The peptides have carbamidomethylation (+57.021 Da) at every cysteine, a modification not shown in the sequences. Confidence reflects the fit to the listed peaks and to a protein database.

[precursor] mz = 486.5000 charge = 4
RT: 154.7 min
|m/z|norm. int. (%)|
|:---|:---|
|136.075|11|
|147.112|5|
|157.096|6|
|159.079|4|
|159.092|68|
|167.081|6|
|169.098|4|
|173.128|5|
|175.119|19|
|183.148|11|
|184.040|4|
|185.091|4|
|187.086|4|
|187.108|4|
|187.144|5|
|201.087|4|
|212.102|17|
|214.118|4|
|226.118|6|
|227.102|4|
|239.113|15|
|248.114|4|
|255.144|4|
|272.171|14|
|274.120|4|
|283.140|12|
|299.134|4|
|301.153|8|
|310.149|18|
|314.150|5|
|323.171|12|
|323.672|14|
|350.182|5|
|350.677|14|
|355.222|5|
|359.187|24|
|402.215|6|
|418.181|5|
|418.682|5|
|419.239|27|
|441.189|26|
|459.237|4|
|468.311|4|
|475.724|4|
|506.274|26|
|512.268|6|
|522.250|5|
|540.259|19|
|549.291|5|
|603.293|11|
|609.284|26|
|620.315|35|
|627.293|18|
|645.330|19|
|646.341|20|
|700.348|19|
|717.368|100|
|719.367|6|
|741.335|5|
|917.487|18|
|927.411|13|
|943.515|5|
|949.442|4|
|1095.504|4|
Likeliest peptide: HTAMVSWGGVSIPNSPFR (fairly confident, 90%)
Mods: none
Chemical formula: C87H131N25O24S
Bonds covered: 12 of 17
From protein: Filamin-A (FLNA, P21333)
Location: 743-760
Taxon: Homo sapiens
Residues whose order the peaks leave open: H1-T2, W7-G9, S11-I12, P16-F17
Marked peaks: 175.119 [y1+] | 419.239 [y3+] | 506.274 [y4+] | 620.315 [y5+] | 717.368 [y6+] | 359.187 [y6++] | 917.487 [y8+] | 239.113 [b2+] | 310.149 [b3+] | 441.189 [b4+] | 540.259 [b5+] | 627.293 [b6+] | 314.150 [b6++] | 927.411 [b9+] | 402.215 [y3-NH3+] | 603.293 [y5-NH3+] | 700.348 [y6-NH3+] | 350.182 [y6-H2O++] | 350.677 [y6-NH3++] | 522.250 [b5-H2O+] | 609.284 [b6-H2O+] | 1095.504 [b11-H2O+] | 512.268 [a5+] | 157.096 [int GV] | 167.081 [int SP-H2O] | 169.098 [int VS-H2O] | 185.091 [int SP] | 187.108 [int VS] | 212.102 [int PN] | 214.118 [int GGV] | 274.120 [int SW] | 299.134 [int PNS] | 159.092 [imm(W)]

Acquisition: Organism(s): Homo sapiens. Sample details: material: saphenous vein tissue; clinical group: varicose vein; extract: 4 M guanidine hydrochloride extract. The protein sample was treated with trypsin for digestion. Fragmentation mode: HCD.